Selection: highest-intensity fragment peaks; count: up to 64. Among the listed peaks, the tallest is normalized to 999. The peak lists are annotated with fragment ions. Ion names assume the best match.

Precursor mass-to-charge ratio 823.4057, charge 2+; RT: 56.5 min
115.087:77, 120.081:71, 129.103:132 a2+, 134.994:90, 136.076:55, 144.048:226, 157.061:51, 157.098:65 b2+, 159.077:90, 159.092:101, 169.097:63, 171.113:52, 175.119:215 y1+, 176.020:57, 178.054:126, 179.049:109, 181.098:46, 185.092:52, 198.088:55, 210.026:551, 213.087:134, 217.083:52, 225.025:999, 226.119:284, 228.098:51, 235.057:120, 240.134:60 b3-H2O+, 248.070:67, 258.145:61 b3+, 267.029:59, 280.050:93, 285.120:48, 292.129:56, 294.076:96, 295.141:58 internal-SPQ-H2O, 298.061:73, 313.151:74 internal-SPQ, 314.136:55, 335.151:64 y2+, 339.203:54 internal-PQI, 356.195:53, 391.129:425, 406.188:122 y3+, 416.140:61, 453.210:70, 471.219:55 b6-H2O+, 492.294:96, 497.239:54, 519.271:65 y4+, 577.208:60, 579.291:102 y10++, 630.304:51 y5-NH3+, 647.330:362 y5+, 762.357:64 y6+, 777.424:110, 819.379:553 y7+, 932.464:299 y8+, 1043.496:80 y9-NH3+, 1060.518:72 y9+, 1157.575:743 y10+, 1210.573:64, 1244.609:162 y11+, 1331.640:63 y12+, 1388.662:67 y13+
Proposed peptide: VGTGSSPQIGDQIAC[Carbamidomethyl]R
Confidence: very strong
Could also be: -
Precursor error: +4.8 ppm | Intensity explained: 42% | Bond coverage: 14 of 15 | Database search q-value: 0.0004 | Measured neutral mass: 1644.797 Da | Residues the ladder does not order: V1-G2

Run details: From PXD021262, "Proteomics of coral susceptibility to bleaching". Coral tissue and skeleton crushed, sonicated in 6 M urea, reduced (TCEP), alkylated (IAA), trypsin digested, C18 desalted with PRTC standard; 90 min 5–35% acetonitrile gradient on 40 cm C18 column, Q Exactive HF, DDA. Recorded for this sample: organism: Montipora capitata; material: coral tissue and skeletal matrix. The protease here was trypsin. Frag. method: HCD.